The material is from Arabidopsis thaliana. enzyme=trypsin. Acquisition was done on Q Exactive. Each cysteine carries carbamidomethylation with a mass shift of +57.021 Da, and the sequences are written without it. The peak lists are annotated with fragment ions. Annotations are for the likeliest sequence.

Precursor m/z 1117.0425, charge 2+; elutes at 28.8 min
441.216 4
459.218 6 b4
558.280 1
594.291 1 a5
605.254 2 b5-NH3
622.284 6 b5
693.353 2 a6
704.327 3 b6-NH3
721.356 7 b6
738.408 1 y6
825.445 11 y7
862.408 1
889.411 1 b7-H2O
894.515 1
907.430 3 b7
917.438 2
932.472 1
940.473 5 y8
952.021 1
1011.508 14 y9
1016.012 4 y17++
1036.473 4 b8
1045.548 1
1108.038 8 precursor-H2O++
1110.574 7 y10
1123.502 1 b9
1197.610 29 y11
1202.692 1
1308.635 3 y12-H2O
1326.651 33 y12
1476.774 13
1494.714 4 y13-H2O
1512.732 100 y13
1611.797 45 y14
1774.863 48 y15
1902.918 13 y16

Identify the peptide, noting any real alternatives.
SDKQYVWESVADSSSYLIR
Est. probability: 99%
Lower-ranked matches: none close

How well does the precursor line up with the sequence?
From the calculated m/z, 1117.0422, an error of +0.3 ppm follows.

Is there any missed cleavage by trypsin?
Missed cleavage count: 1; located after K3.

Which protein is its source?
Heat shock protein 90-5, chloroplastic (HSP90-5, Q9SIF2), residues 220 to 238 (not unique: other genes encoding it, 2).

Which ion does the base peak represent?
m/z 1512.732 corresponds to y13, i.e. the last 13 residues (WESVADSSSYLIR), charge 1+.